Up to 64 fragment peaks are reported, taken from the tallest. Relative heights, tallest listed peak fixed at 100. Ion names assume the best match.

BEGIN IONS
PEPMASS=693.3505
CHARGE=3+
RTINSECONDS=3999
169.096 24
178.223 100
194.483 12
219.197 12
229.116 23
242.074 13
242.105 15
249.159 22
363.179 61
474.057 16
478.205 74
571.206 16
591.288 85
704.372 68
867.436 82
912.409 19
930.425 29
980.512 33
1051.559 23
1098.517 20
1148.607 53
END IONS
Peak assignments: 363.18 (y3) | 478.21 (y4) | 591.29 (y5) | 704.37 (y6) | 867.44 (y7) | 980.51 (y8) | 1051.56 (y9) | 1148.61 (y10) | 229.12 (b2) | 930.43 (b10) | 1098.52 (b12) | 912.41 (b10-H2O) | 169.10 (int AP)
Candidate peptides: {"VEFQSGGPGAPALYLLDGMR": "90%"}
Elemental formula: C93H144N24O28S | Calculated mass: 2077.0303 Da | Precursor error: -0.3 ppm | Share of listed intensity explained: 74% | Bonds covered: 9 of 19 | Residues the ladder does not order: V1-E2, F3-A10, G18-R20

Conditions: The sample material stems from Mycolicibacterium smegmatis. The sample: material: cells; genotype: wild type (untagged); time: stationary phase (24 h); medium: Middlebrook 7H9 with 0.2% glycerol and 0.05% Tween 80; extract: anti-FLAG immunoprecipitation eluate. The peptides come from proteins digested with trypsin. Recorded with HCD fragmentation (instrument: Orbitrap Fusion Lumos).